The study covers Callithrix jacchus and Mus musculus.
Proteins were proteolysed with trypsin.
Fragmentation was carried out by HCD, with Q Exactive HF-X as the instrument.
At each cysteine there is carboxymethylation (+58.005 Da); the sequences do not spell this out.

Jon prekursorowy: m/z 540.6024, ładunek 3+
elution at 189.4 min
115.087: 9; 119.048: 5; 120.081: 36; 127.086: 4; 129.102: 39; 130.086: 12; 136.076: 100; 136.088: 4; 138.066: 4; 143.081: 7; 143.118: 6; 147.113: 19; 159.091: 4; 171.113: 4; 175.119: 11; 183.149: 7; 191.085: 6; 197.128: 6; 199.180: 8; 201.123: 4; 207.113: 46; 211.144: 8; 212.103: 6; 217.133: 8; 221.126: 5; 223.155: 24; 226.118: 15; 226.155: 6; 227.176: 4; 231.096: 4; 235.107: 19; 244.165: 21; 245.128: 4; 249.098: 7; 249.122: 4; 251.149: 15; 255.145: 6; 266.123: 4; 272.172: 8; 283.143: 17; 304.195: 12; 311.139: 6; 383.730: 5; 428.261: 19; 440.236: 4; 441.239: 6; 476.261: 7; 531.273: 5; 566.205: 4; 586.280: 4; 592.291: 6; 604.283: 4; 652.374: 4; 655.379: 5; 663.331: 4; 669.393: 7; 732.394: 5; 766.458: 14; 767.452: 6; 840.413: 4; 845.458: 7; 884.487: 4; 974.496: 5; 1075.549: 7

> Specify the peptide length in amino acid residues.
Its length is 13 residues.

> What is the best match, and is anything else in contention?
AYYFTELKDDQVK, confident, 99%

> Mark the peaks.
y1 at 147.113, y5 at 604.283, y6 at 732.394, y7 at 845.458, y8 at 974.496, y9 at 1075.549, b2 at 235.107, y1-H2O at 129.102, y1-NH3 at 130.086, y5-H2O at 586.280, a2 at 207.113, imm. F at 120.081, imm. Y at 136.076

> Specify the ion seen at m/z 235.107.
The peak at m/z 235.107 belongs to b2, i.e. the first 2 residues (AY), charge 1+.

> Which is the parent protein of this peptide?
hexokinase (HK1, F6WZV7, Callithrix jacchus), residues 8 to 20; it is shared, with other genes numbering 1.